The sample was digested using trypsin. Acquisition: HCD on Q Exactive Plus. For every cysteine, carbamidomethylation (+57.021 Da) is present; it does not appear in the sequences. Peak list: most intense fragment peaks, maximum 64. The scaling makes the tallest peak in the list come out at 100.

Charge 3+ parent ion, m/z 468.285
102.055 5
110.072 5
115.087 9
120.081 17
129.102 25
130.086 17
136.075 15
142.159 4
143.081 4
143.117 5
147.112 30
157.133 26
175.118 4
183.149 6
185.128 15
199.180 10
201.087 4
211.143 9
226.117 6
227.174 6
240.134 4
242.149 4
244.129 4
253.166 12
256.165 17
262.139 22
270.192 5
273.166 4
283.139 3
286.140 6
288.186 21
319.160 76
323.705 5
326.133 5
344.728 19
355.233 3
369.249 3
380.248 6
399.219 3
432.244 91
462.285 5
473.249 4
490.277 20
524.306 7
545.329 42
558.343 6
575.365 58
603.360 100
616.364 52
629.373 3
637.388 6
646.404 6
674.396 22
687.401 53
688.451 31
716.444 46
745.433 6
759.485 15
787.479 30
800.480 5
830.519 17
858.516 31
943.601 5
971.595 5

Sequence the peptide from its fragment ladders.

A precursor at m/z 468.285 with charge 3+ means a neutral mass of 1401.833 Da.

y ladder from the C-terminus, baseline water + proton = 19.018:
y1 147.112: +128.094 = K
y2 262.139: +115.027 = D
y3 319.160: +57.021 = G
y4 432.244: +113.084 = L/I
y5 545.329: +113.085 = L/I
y6 616.364: +71.035 = A
y7 687.401: +71.037 = A
y8 800.480: +113.079 = L/I
Gap from the last y ion to MH+: 602.36 = a gap that this step does not resolve

Start at 1.007 (a proton) and follow the b series from the N-terminus:
b2 270.192: +269.185 = possibly L/I + R
b4 490.277: +220.085 = possibly G + Y
b5 603.360: +113.083 = L/I
b6 716.444: +113.084 = L/I
b7 787.479: +71.035 = A
b8 858.516: +71.037 = A
b9 971.595: +113.079 = L/I

Reading, N- to C-terminus: (269.185 Da)(220.085 Da)LLAALLGDK (unresolved stretches are given as masses). Leu and Ile weigh the same, so both are written L.

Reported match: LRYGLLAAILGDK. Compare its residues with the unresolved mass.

The gap of 269.185 is LR, calculated 269.185.
The gap of 220.085 is YG, calculated 220.085.
Calculated mass 1401.834 Da; observed 1401.833 Da.

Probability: 0.99
Annotated peaks: 115.087 = int. AA-CO; 129.102 = y1-H2O; 130.086 = y1-NH3; 136.075 = imm. Y; 143.081 = int. AA; 147.112 = y1; 157.133 = int. LA-CO; 185.128 = int. LA; 199.180 = int. LL-CO; 227.174 = int. LL; 244.129 = y2-H2O; 253.166 = b2-NH3; 256.165 = int. LAA; 262.139 = y2; 270.192 = b2; 273.166 = y5++; 286.140 = int. LGD; 319.160 = y3; 355.233 = int. GLLA; 369.249 = int. LLAA; 432.244 = y4; 462.285 = precursor-H2O+++; 473.249 = b4-NH3; 490.277 = b4; 545.329 = y5; 575.365 = a5; 603.360 = b5; 616.364 = y6; 687.401 = y7; 688.451 = a6; 716.444 = b6; 759.485 = a7; 787.479 = b7; 800.480 = y8; 830.519 = a8; 858.516 = b8; 943.601 = a9; 971.595 = b9